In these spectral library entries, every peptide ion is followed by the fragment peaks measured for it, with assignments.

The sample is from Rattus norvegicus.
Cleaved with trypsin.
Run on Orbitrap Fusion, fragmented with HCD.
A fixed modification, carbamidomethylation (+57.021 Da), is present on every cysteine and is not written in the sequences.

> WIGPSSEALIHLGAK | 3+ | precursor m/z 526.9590
110.07 | 92 imm H
120.08 | 728
127.09 | 213
129.10 | 156 y1-H2O
132.08 | 73
136.08 | 232
147.11 | 115 y1
155.08 | 208
157.13 | 120
159.09 | 250 imm W
159.11 | 130
170.06 | 119
175.12 | 67
185.13 | 120
187.09 | 97
187.11 | 132
200.14 | 149
215.14 | 66
219.15 | 482
221.13 | 89
224.10 | 69 internal GPS-H2O
227.15 | 80
242.11 | 143 internal GPS
247.14 | 157
255.15 | 322
258.15 | 221 y3-NH3
272.17 | 999 a2
275.17 | 94 y3
283.14 | 79
316.17 | 159
326.18 | 73
388.25 | 116 y4
399.70 | 67
401.22 | 70
432.22 | 270
476.74 | 72
477.24 | 113
482.75 | 207
525.31 | 237 y5
539.29 | 104
574.81 | 212
603.31 | 75
611.85 | 142 y12^2+
612.34 | 156
634.33 | 101
638.40 | 250 y6
640.35 | 359 y13^2+
651.35 | 185
667.86 | 115
676.38 | 95
739.35 | 89 b7-H2O
751.48 | 110 y7
773.35 | 76
822.52 | 191 y8
863.43 | 697
864.45 | 80
951.56 | 155 y9
964.49 | 380
965.48 | 103
1038.59 | 165 y10
1077.57 | 131
1125.65 | 246
1126.62 | 79
1148.60 | 117
Confidence in the match: firm

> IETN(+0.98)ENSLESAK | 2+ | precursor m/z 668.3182
121.50 | 43
127.09 | 33
129.10 | 52 y1-H2O
143.12 | 29
147.11 | 50 y1
174.09 | 91 internal NS-CO
184.07 | 30 internal NS-H2O
185.09 | 34
199.07 | 37 internal TN(+0.98)-H2O
202.08 | 205 internal NS
213.09 | 38
215.14 | 644 a2
217.08 | 62 internal TN(+0.98)
218.15 | 44 y2
228.44 | 37
243.13 | 579 b2
245.08 | 52 internal N(+0.98)E
259.10 | 107
287.17 | 44 y3-H2O
297.16 | 74 internal NSL-H2O
305.18 | 141 y3
315.17 | 160 internal NSL
344.19 | 91 b3
346.12 | 50 internal ETN(+0.98)
372.19 | 34
434.22 | 96 y4
455.66 | 39
479.23 | 35
488.22 | 35 y9-NH3^2+
496.73 | 49 y9^2+
520.23 | 80
526.75 | 33
535.27 | 31
538.25 | 85 y10-H2O^2+
547.25 | 255 y10^2+
585.25 | 37
593.77 | 57
634.34 | 138 y6
635.24 | 40
650.31 | 37
659.31 | 124 p-H2O^2+
720.38 | 38
731.36 | 39 y7-NH3
748.38 | 365 y7
750.28 | 121
835.40 | 90
877.42 | 181 y8
900.44 | 60
910.31 | 391
946.44 | 73
947.42 | 49
964.44 | 104
975.45 | 38
992.45 | 445 y9
1023.40 | 278
1057.50 | 35
1070.55 | 31
1075.48 | 81 y10-H2O
1093.50 | 999 y10
1134.55 | 29
1136.49 | 40
1182.55 | 34
1204.52 | 93 y11-H2O
1222.54 | 227 y11
Confidence in the match: firm

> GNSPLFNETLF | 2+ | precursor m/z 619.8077
120.08 | 999 imm F
127.05 | 43
155.04 | 80 b2-NH3
166.09 | 642 y1
172.07 | 212 b2
175.12 | 48
183.15 | 59 internal PL-CO
187.14 | 85 internal TL-CO
201.12 | 43
207.11 | 88
211.14 | 63 internal PL
215.14 | 110 internal TL
219.08 | 47
229.12 | 34
231.11 | 54
235.11 | 94
244.09 | 100 internal NE
247.08 | 59
259.10 | 124 b3
262.12 | 46 internal FN
279.17 | 168 y2
280.17 | 44
286.14 | 71
318.15 | 73
327.13 | 103 internal NET-H2O
344.20 | 36
345.14 | 77 internal NET
364.17 | 38
391.16 | 37 internal FNE
424.22 | 35
431.23 | 40
440.21 | 113
451.23 | 38 b5-H2O
452.21 | 44 b5-NH3
465.21 | 73
469.24 | 34 b5
474.20 | 36
577.37 | 38
598.30 | 53 b6-H2O
599.29 | 87 b6-NH3
601.30 | 73
605.29 | 44 y5-H2O
616.31 | 69 b6
645.37 | 916
684.33 | 77
702.35 | 55 internal PLFNET
713.33 | 37 b7-NH3
742.40 | 96
758.46 | 160
765.41 | 35
771.37 | 40
797.41 | 42
855.47 | 104
859.50 | 224
924.42 | 44
925.42 | 64
926.39 | 68
942.44 | 72
943.41 | 87 b9-NH3
960.44 | 53 b9
961.46 | 36
1006.57 | 120
1011.55 | 45
1093.60 | 75
Confidence in the match: firm

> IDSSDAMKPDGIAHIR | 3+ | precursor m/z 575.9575
129.10 | 327
143.08 | 50
169.10 | 52
171.08 | 277
175.12 | 79 y1
183.11 | 104
189.09 | 102
201.12 | 239 a2
227.07 | 120
229.12 | 308 b2
260.14 | 99 internal MK
274.10 | 58 internal SDA
286.10 | 48
290.10 | 50 internal DSS
300.12 | 51
302.12 | 96
318.13 | 40
329.17 | 55
346.12 | 54
361.14 | 111 internal SSDA
385.15 | 54
394.71 | 70
403.17 | 50
403.71 | 194
404.22 | 50
416.18 | 45
425.26 | 48 y3
439.75 | 72 y8^2+
458.15 | 43
476.16 | 107
492.18 | 47
496.30 | 109 y4
502.74 | 44
503.79 | 117 y9^2+
537.28 | 67
544.28 | 482
566.76 | 62
567.26 | 90
569.31 | 39 y10^2+
579.26 | 73
604.83 | 110 y11^2+
607.25 | 52
638.33 | 105
657.33 | 115
662.35 | 135 y12^2+
666.40 | 188 y6
691.35 | 100
705.86 | 140 y13^2+
709.36 | 99
740.37 | 51 y14-H2O^2+
748.37 | 303
749.38 | 649 y14^2+
781.43 | 43 y7
797.88 | 119 y15-H2O^2+
798.39 | 135 y15-H2O^2+ isotope
806.41 | 615
806.89 | 636 y15^2+
808.38 | 39
849.42 | 269
878.48 | 999 y8
980.46 | 73
1006.58 | 128 y9
1037.48 | 74
1137.62 | 57 y10
Confidence in the match: firm